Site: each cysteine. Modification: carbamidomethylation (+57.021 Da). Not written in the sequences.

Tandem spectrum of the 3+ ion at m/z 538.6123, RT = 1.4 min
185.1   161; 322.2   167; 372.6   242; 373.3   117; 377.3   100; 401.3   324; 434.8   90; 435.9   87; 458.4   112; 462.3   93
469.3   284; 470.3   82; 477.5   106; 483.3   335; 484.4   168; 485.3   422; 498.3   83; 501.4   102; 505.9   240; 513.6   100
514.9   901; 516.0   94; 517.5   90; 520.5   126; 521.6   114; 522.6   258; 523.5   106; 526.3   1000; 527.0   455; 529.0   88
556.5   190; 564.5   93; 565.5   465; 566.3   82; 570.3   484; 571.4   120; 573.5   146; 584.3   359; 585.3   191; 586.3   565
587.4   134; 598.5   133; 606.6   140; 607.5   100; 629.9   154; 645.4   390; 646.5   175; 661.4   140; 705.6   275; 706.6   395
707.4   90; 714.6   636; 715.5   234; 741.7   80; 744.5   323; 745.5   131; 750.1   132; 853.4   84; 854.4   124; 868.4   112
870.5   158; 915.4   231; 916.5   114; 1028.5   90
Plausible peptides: not identified

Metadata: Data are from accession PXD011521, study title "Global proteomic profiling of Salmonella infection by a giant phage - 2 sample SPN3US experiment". The protease here was trypsin. Acquisition instrument: LTQ Orbitrap Velos. Low-resolution MS/MS; allow 0.5 m/z on fragment masses.